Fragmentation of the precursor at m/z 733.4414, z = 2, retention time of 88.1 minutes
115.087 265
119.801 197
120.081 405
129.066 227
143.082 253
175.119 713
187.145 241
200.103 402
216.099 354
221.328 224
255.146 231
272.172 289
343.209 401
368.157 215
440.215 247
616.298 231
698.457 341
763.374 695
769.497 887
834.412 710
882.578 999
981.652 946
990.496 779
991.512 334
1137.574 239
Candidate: AAGADVVIAPTLVLR (secure, 99%)
PTMs: none
Molecular formula: C66H116N18O19
Theoretical neutral mass: 1464.8664 Da
Backbone bonds with an ion: 7 of 14
Observed mass: 1464.868 Da
Explained peaks:
a2 115.087
b2 143.082
y1 175.119
b3 200.103
b5-H2O 368.157
y6 698.457
y7 769.497
y8 882.578
y9 981.652
Likely interfering peptide: AGSLFGVAFSADAPR (2+, m/z 733.37): b2 129.066, b3 216.099, y2 272.172, y3 343.209, y7 763.374, y8 834.412, y10 990.496, y11 1137.574

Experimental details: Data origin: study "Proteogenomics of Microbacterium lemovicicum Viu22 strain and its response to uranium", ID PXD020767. organism=Microbacterium sp. LEw-1055. Shotgun proteomics of the bacterium Microbacterium lemovicicum Viu22 exposed to 10 µM uranyl nitrate versus an untreated control, sampled at 30 min, 4 h and 24 h. Proteins were identified against a database derived from the strain's complete genome. Experimental condition: strain: Viu22. Protease used: trypsin. The mass spectrometer was Q Exactive HF.